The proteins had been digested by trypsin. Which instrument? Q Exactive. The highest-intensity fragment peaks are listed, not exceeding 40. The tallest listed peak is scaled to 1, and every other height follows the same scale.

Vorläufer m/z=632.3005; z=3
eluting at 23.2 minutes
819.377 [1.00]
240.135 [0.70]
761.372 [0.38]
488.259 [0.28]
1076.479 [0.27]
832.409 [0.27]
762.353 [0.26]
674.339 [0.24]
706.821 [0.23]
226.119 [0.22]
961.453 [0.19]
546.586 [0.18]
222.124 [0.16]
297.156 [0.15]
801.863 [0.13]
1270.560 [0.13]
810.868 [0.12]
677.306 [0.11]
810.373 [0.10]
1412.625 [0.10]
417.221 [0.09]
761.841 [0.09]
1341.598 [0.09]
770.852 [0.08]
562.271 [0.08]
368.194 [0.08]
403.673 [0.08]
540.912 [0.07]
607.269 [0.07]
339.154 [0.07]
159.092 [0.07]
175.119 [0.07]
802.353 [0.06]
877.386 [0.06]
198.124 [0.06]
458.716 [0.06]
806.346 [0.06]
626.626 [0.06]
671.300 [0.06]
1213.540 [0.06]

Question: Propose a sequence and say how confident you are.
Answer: EKPQAAGHDEASWAQNR [high]

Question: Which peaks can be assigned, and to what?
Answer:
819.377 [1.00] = y15 2+
240.135 [0.70] = b2-H2O
761.372 [0.38] = y6
488.259 [0.28] = y4
1076.479 [0.27] = y9
832.409 [0.27] = y7
762.353 [0.26] = n/a
674.339 [0.24] = y5
706.821 [0.23] = y13 2+
226.119 [0.22] = internal-PQ
961.453 [0.19] = y8
546.586 [0.18] = y15 3+
222.124 [0.16] = n/a
297.156 [0.15] = internal-PQA
801.863 [0.13] = n/a
1270.560 [0.13] = y11
810.868 [0.12] = y15-NH3 2+
677.306 [0.11] = n/a
810.373 [0.10] = y15-H2O 2+
1412.625 [0.10] = y13
417.221 [0.09] = y3
761.841 [0.09] = y14-H2O 2+
1341.598 [0.09] = y12
770.852 [0.08] = y14 2+
562.271 [0.08] = internal-PQAAGH
368.194 [0.08] = internal-PQAA
403.673 [0.08] = n/a
540.912 [0.07] = n/a
607.269 [0.07] = y10 2+
339.154 [0.07] = n/a
159.092 [0.07] = immonium W
175.119 [0.07] = y1
802.353 [0.06] = n/a
877.386 [0.06] = n/a
198.124 [0.06] = internal-PQ-CO
458.716 [0.06] = b9-H2O 2+
806.346 [0.06] = n/a
626.626 [0.06] = precursor-NH3 3+
671.300 [0.06] = y12 2+
1213.540 [0.06] = y10